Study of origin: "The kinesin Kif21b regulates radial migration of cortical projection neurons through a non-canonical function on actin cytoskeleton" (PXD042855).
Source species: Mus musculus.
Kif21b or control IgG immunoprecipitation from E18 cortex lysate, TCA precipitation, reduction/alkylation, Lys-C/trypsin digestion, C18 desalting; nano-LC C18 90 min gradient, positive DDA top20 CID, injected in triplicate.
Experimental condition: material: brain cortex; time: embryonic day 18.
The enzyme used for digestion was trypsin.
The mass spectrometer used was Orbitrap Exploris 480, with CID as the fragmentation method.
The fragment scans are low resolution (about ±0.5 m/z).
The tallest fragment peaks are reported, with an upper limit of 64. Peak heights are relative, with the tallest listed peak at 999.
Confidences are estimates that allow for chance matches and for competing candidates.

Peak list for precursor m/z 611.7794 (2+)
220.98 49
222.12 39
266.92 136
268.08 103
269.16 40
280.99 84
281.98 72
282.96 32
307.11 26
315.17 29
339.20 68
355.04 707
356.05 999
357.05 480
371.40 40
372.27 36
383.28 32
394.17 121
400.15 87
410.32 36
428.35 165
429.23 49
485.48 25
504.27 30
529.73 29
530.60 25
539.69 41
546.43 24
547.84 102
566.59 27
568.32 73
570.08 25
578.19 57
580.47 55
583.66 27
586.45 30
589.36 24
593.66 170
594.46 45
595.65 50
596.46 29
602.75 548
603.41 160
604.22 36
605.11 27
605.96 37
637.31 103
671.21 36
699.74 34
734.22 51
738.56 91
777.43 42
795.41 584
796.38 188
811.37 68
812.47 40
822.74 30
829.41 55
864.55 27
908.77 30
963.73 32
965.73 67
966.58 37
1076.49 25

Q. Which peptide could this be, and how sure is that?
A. GAEGIGTGWSC(cam)K
Confidence in the match: very strong
Lower-ranked matches: none

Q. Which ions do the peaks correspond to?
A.
y2 +C(cam)K	307.11
y3 +S	394.17
y4 +W	580.47
y5 +G	637.31
y6 +T	738.56
y7 +G	795.41
y10²⁺ +EGI	547.84
b4	315.17
b5 +I	428.35
b6 +G	485.48
b7 +T	586.45
b9 +GW	829.41
y7-H2O	777.43
b5-H2O	410.32
b7-H2O	568.32
b9-H2O	811.37
a5	400.15
precursor-H2O²⁺	602.75
b5 iso1	429.23
y7 iso1	796.38
b9-H2O iso1	812.47

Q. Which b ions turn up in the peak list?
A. b4, b5, b6, b7 and b9.

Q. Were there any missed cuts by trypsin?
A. Missed sites: 0.

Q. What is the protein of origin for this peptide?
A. DNA topoisomerase 2-alpha (Top2a, Q01320), residues 851 to 862.

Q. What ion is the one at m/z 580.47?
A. m/z 580.47 = y4; the last 4 residues (WSCK), charge 1+.